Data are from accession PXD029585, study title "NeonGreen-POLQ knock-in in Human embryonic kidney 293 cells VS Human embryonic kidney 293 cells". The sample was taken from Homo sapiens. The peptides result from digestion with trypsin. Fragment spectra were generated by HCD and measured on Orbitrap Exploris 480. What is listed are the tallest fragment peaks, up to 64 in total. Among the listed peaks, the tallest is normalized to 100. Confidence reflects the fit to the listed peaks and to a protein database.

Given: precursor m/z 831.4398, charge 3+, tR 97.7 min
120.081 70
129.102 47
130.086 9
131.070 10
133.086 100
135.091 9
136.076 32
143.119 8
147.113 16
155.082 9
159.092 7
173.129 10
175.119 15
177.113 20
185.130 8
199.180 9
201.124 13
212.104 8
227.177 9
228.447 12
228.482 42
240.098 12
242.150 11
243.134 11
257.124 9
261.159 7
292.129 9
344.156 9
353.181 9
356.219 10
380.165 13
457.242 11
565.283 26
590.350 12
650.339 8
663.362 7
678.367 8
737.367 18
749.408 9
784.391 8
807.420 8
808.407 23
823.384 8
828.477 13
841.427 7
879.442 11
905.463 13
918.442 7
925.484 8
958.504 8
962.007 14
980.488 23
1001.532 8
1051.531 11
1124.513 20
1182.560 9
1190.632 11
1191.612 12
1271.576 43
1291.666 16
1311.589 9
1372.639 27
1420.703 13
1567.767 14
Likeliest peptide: LSQQILELFETCQQQISDLKK [near certain]
Modifications: none
Theoretical neutral mass: 2491.2992 Da
Explained intensity: 29%
Bond coverage: 10 of 20
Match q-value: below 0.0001
Source protein: Poly(A) RNA polymerase GLD2 (TENT2, Q6PIY7)
Protein positions: 156-176
Taxon: Homo sapiens
Residues the ladder does not order: L1-S2, E7-L8, C12-I16, S17-K20
Identified fragments: immonium F at 120.081 | y_1-18 at 129.102 | y_1-17 at 130.086 | y_1 at 147.113 | a_2 at 173.129 | b_2 at 201.124 | internal-SQQ at 344.156 | internal-ILE at 356.219 | b_4 at 457.242 | y_5 at 590.350 | y_13(2+) at 784.391 | y_15(2+) at 905.463 | y_16(2+) at 962.007 | y_10 at 1190.632 | y_11 at 1291.666 | y_12 at 1420.703 | y_13 at 1567.767
Looks chimeric with: LCYVALDFEQEMATAASSSSLEK/3 at m/z 831.72, with b_3 at 380.165 | y_6 at 650.339 | y_7 at 737.367 | y_8 at 808.407 | y_9 at 879.442 | y_10 at 980.488 | y_11 at 1051.531 | b_10 at 1182.560 | b_11 at 1311.589